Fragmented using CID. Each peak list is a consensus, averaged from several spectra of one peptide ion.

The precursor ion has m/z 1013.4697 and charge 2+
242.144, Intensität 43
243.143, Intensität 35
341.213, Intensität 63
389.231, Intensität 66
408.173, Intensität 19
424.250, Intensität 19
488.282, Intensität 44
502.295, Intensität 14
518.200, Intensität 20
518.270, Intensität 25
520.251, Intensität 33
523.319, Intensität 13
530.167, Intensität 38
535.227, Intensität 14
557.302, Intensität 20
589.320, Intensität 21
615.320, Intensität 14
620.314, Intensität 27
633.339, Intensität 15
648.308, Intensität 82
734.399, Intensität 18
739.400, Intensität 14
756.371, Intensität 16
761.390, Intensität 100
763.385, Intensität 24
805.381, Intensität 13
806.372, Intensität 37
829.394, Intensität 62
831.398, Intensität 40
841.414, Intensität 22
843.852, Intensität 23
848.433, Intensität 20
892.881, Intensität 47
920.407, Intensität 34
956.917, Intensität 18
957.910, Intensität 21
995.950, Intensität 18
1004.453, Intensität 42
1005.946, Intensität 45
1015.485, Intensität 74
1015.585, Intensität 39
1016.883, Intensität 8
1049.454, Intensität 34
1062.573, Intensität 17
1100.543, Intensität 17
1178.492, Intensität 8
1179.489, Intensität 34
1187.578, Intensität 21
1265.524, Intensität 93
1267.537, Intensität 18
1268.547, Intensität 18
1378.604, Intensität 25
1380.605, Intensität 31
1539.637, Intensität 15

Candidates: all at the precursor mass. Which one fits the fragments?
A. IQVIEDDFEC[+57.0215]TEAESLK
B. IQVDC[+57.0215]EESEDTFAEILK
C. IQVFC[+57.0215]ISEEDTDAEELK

IQVFC[+57.0215]ISEEDTDAEELK, option C. b and y ions matched to peaks: 4 for A, 4 for B and 17 for C.

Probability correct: 99%
Peak assignments:
242.144 → b2+
341.213 → b3+
389.231 → y3+
488.282 → b4+
518.270 → y4+
520.251 → int. VFC[+57.0215]I
535.227 → int. QVFC[+57.0215]
589.320 → y5+
620.314 → a5+
648.308 → b5+
761.390 → b6+
805.381 → y7+
831.398 → b7-NH3+
848.433 → b7+
892.881 → y15++
920.407 → y8+
956.917 → y16++
1004.453 → parent-H2O++
1049.454 → y9+
1178.492 → y10+
1265.524 → y11+
1378.604 → y12+